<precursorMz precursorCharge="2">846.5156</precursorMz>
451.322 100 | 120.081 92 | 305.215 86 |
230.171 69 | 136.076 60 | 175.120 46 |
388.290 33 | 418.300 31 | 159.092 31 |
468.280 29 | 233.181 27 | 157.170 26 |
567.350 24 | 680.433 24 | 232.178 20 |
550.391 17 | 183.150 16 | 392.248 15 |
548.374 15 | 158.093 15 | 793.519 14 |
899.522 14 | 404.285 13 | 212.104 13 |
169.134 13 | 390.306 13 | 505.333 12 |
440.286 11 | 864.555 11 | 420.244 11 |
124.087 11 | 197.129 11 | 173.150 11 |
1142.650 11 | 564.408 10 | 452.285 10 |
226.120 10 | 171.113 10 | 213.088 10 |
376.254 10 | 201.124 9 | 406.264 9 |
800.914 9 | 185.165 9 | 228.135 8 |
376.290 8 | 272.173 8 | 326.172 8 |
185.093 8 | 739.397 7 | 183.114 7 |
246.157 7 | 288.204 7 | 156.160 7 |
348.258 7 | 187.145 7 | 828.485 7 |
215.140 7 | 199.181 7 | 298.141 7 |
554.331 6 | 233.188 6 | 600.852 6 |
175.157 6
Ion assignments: {"imm. Y": 136.08, "tag ion": 305.22, "a1+": 440.29, "y1+": 451.32, "b1+": 468.28, "y2+": 550.39, "b2+": 567.35, "b3+": 680.43, "b4+": 793.52, "y4+": 828.49, "b5+": 864.56, "y5+": 899.52, "b7+": 1142.65}
Ranking: {"(tmtpro)-YVLLAYDVK(tmtpro)": 0.99}
Calculated mass: 1691.0155 Da | Mass error: +0.7 ppm | Backbone bonds with an ion: 7 of 8 | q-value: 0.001 | Protein match: Inactive dipeptidyl peptidase 10 (Dpp10, Q6NXK7) | Residues: 139-147 | Organism: Mus musculus | Observed mass: 1691.017 Da | Residues whose order the peaks leave open: Y6-D7

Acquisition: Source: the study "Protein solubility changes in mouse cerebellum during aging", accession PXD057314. Organism(s): Mus musculus. The study examines how protein solubility in mouse cerebellum changes with age, profiling soluble and insoluble (insolubilome) tissue fractions. Samples were pooled in one 18-plex TMT set, and each run is one basic pH reverse phase fraction of that pooled mix. Proteolysis was carried out with trypsin. Mass spectrometer: Orbitrap Exploris 480. Fragmentation method: HCD.